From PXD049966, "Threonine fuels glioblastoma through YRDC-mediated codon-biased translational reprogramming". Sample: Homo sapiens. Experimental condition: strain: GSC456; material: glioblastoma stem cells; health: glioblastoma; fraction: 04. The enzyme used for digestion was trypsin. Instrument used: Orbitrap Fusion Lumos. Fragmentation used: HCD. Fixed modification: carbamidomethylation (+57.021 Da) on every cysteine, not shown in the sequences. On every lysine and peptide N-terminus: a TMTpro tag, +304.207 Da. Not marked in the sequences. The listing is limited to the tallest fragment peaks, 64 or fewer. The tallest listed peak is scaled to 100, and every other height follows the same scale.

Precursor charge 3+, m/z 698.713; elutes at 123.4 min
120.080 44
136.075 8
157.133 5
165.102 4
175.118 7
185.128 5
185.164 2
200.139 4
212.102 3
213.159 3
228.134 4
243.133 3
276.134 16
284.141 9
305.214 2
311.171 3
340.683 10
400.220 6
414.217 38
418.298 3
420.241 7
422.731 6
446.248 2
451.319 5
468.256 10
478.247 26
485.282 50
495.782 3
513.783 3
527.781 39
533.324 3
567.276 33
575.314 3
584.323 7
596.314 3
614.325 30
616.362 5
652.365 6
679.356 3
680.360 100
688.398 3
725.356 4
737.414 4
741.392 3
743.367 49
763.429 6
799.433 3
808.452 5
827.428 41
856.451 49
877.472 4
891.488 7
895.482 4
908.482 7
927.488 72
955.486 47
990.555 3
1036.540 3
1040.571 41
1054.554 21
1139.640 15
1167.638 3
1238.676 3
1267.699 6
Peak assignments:
- y(1) +R, 175.12
- y(4) +PNV, 485.28
- y(5) +E, 614.33
- y(6) +E, 743.37
- y(7) +L, 856.45
- y(8) +A, 927.49
- y(9) +L, 1040.57
- y(10) +V, 1139.64
- y(11) +Q, 1267.70
- b(1) +D, 420.24
- b(2) +M[Oxidation], 567.28
- b(3) +L, 680.36
- b(4) +F, 827.43
- b(5) +Q, 955.49
- b(6) +V, 1054.55
- b(7) +L, 1167.64
- b(8) +A, 1238.68
- y(4)-NH3, 468.26
- y(5)-H2O, 596.31
- y(6)-H2O, 725.36
- b(3)-CH4SO, 616.36
- b(4)-CH4SO, 763.43
- b(5)-CH4SO, 891.49
- b(6)-CH4SO, 990.56
- b(6)-H2O, 1036.54
- a(3), 652.37
- a(4), 799.43
- internal LA-CO, 157.13
- internal LA, 185.13
- internal VL-CO, 185.16
- internal QV-CO, 200.14
- internal PN, 212.10
- internal VL, 213.16
- internal QV, 228.13
- internal LE, 243.13
- internal FQ, 276.13
- internal PNV, 311.17
- Imm-F, 120.08
- intact tag, 305.21
Candidate: DM[Oxidation]LFQVLALEEPNVR (near certain, 99%)
PTMs: oxidation on M2
Monoisotopic mass: 2093.1152 Da
Explained intensity: 77%
Measured neutral mass: 2093.117 Da